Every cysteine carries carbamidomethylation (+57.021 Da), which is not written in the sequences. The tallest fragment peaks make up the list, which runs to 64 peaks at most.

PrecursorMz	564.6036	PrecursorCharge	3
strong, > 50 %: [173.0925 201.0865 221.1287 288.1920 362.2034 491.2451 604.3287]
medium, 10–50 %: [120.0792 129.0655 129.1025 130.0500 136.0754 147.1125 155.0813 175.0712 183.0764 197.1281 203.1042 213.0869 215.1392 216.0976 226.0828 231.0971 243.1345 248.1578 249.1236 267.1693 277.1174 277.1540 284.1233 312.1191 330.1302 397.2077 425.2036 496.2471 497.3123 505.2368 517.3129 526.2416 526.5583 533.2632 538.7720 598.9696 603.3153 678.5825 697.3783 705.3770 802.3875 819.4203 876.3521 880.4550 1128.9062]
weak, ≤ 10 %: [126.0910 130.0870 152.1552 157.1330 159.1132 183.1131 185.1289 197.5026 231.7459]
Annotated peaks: 129.1025: y1-H2O, 130.0870: y1-NH3, 147.1125: y1, 173.0925: a2, 183.0764: b2-H2O, 201.0865: b2, 248.1578: y2, 312.1191: b3-H2O, 330.1302: b3, 362.2034: y3, 425.2036: b4-H2O, 491.2451: y4, 604.3287: y5, 705.3770: y6, 802.3875: y7-NH3, 819.4203: y7
Leading candidate: EAEIAETENTLENTK
Probability: 99%
Formula: C69H114N18O31
Mass error: -0.5 ppm
Bond coverage: 9 of 14
Order taken from the database: E1-A2, I4-E8

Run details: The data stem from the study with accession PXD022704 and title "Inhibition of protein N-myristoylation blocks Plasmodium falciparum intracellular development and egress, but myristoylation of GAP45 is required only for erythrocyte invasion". The specimen is from Plasmodium falciparum 3D7. Saponin-lysed parasites; YnMyr-labelled proteins clicked to AzTB biotin, neutravidin-enriched, reduced, alkylated, on-bead trypsin digested, StageTip desalted; nanoLC C18 50 cm, Q Exactive DDA HCD, label-free quantification. Sample conditions: strain: 3D7; material: schizont-stage parasites (saponin-lysed infected erythrocytes); treatment: vehicle (DMSO); time: 11 hours labelling, 34 to 45 hours post-invasion; medium: RPMI 1640 with Albumax II; extract: YnMyr-labelled proteins, neutravidin enriched. Proteins were cut into peptides with trypsin. The experiment used Q Exactive as its mass spectrometer.